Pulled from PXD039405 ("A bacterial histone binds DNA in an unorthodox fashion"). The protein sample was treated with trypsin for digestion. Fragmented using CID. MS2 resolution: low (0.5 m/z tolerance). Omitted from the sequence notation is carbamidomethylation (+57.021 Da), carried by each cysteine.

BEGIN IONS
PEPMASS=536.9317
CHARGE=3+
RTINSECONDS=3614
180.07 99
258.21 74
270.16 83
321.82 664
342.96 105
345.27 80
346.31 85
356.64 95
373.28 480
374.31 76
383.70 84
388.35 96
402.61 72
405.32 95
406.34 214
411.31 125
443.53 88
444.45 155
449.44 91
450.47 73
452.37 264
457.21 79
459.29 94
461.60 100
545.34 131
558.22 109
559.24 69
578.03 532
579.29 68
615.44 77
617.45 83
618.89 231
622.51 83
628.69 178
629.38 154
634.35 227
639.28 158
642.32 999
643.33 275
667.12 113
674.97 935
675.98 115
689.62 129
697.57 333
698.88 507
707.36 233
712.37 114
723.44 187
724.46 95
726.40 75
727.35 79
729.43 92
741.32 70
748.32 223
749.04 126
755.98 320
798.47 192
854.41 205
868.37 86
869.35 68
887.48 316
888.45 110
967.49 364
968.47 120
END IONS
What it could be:
1. LM(ox)DQAHVGVPGDPTR | 99%
Formula: C67H109N21O23S | Calculated mass: 1607.7726 Da | Precursor error: +0.4 ppm | Explained intensity: 48% | Bond coverage: 9 of 14 | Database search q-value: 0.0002 | Species: Bdellovibrio bacteriovorus | Observed mass: 1607.773 Da | Order not fixed by the main ion series: Q4-H6, G11-D12, P13-R15
Assigned peaks:
y2-H2O+	258.21
y6++	321.82
b6++	356.64
y3+	373.28
y3+ 13C	374.31
b7++	406.34
y9++	449.44
y5+	545.34
y12++	617.45
b12++	618.89
y6+	642.32
y6+ 13C	643.33
y13++	674.97
b6+	712.37
y7-H2O+	723.44
y7-H2O+ 13C	724.46
y7+	741.32
y14++	748.32
y8+	798.47
b8+	868.37
b9+	967.49
b9+ 13C	968.47